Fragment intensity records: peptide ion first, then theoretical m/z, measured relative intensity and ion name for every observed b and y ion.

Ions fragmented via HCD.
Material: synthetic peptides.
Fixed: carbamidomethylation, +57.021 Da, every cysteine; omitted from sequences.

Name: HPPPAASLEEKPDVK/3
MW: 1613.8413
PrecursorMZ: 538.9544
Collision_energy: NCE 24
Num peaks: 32
147.113 6 y1
235.119 21 b2
246.181 74 y2
293.682 1 y5²⁺
329.669 2 b7²⁺
358.203 2 y6²⁺
386.211 1 b8²⁺
422.724 2 y7²⁺
450.732 1 b9²⁺
458.261 6 y4
479.266 3 y8²⁺
500.262 1 b5
515.254 1 b10²⁺
522.782 3 y9²⁺
571.299 4 b6
579.301 1 b11²⁺
586.356 3 y5
642.346 6 y12²⁺
658.331 8 b7
685.341 100 b13²⁺
690.872 41 y13²⁺
715.398 6 y6
734.875 5 b14²⁺
739.398 65 y14²⁺
771.415 4 b8
844.441 7 y7
900.457 4 b9
957.525 1 y8
1029.500 4 b10
1044.557 1 y9
1115.594 1 y10
1283.684 1 y12

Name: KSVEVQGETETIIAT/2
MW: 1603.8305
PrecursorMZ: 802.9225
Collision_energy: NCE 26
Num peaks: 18
120.066 13 y1
191.103 34 y2
304.187 20 y3
315.203 5 b3
444.245 17 b4
543.314 43 b5
544.267 16 b10²⁺
594.791 100 b11²⁺
651.333 58 b12²⁺
671.372 24 b6
707.875 39 b13²⁺
743.393 31 b14²⁺
857.436 20 b8
958.484 10 b9
1087.527 19 b10
1188.574 54 b11
1301.658 83 b12
1414.742 12 b13

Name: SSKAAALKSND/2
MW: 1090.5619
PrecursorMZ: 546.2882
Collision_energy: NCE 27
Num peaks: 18
134.045 27 y1
175.071 10 b2
248.088 13 y2
303.166 23 b3
335.120 19 y3
374.203 57 b4
445.241 33 b5
459.256 76 y9²⁺
463.215 35 y4
479.769 28 b10²⁺
502.772 19 y10²⁺
516.278 24 b6
576.299 27 y5
629.362 39 b7
647.336 60 y6
718.373 90 y7
757.457 15 b8
789.410 100 y8

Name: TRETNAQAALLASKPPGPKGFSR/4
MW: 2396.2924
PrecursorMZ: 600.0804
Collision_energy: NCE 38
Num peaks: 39
175.119 5 y1
258.156 2 b2
262.151 1 y2
301.648 4 b5²⁺
337.167 19 b6²⁺
374.709 4 y7²⁺
386.552 1 y11³⁺
387.199 3 b3
401.196 15 b7²⁺
409.219 1 y3
410.231 3 y12³⁺
423.235 20 y8²⁺
436.715 21 b8²⁺
447.926 3 y13³⁺
466.241 5 y4
471.761 100 y9²⁺
485.621 1 y14³⁺
488.246 3 b4
535.809 7 y10²⁺
579.325 9 y11²⁺
594.336 1 y5
602.289 19 b5
614.844 23 y12²⁺
671.385 15 y13²⁺
673.326 18 b6
691.389 3 y6
727.928 5 y14²⁺
748.410 6 y7
763.446 4 y15²⁺
798.965 2 y16²⁺
801.385 15 b7
845.463 23 y8
872.422 10 b8
942.516 65 y9
1056.543 8 b10
1070.611 2 y10
1157.643 3 y11
1169.627 1 b11
1228.680 2 y12

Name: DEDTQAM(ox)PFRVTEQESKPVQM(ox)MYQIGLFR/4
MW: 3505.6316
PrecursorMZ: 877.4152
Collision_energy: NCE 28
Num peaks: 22
175.119 26 y1
245.077 100 b2
322.187 15 y2
360.104 67 b3
461.151 56 b4
492.293 69 y4
589.210 10 b5
605.377 34 y5
660.247 55 b6
733.436 26 y6
749.881 19 y12²⁺
813.928 9 y13²⁺
857.444 24 y14²⁺
896.499 32 y7
900.793 18 y22³⁺
949.805 11 y23³⁺
973.484 36 y24³⁺
985.995 10 y16²⁺
1050.516 34 y17²⁺
1062.491 12 b27³⁺
1174.575 16 y9
1498.755 15 y12

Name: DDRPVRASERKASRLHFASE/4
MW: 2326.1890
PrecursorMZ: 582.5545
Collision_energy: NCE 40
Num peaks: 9
148.060 100 y1
231.061 7 b2
235.092 45 y2
370.196 6 b6²⁺
387.162 14 b3
542.292 10 b14³⁺
647.685 16 y17³⁺
651.357 15 y11²⁺
698.375 8 b18³⁺

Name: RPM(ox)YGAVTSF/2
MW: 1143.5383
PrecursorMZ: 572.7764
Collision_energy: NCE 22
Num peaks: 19
166.086 36 y1
253.118 86 y2
254.161 2 b2
346.663 3 b6²⁺
354.166 31 y3
396.197 10 b7²⁺
401.197 1 b3
446.721 27 b8²⁺
453.234 4 y4
490.237 9 b9²⁺
564.260 8 b4
581.293 1 y6
621.281 2 b5
692.318 22 b6
744.356 1 y7
791.387 94 b7
891.392 1 y8
892.435 100 b8
979.467 39 b9

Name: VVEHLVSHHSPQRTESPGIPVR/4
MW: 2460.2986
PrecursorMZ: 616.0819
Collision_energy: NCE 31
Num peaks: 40
175.119 10 y1
186.124 3 y3²⁺
199.144 25 b2
319.703 5 y6²⁺
328.187 3 b3
371.240 13 y3
446.249 1 y12³⁺
451.248 3 b8²⁺
465.246 7 b4
484.324 1 y4
519.778 11 b9²⁺
520.946 39 y14³⁺
541.346 3 y5
563.294 18 b10²⁺
566.633 5 y15³⁺
578.330 9 b5
579.632 2 b15³⁺
595.643 10 y16³⁺
611.820 59 b11²⁺
628.666 15 y17³⁺
638.398 6 y6
660.001 3 b18³⁺
666.361 26 y18³⁺
668.870 60 y12²⁺
677.398 6 b6
697.696 1 b19³⁺
712.047 36 y19³⁺
712.386 100 y13²⁺
725.430 4 y7
730.047 1 b20³⁺
755.061 56 y20³⁺
764.430 4 b7
780.916 18 y14²⁺
788.084 15 y21³⁺
849.445 3 y15²⁺
892.961 9 y16²⁺
901.489 7 b8
942.495 9 y17²⁺
989.498 3 b18²⁺
999.037 5 y18²⁺

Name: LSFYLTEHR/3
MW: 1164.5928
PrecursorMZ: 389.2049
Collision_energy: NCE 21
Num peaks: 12
175.119 9 y1
201.123 54 b2
271.638 4 y4²⁺
312.178 13 y2
328.180 10 y5²⁺
409.711 50 y6²⁺
441.220 15 y3
483.246 59 y7²⁺
526.762 100 y8²⁺
542.268 54 y4
655.352 59 y5
818.416 40 y6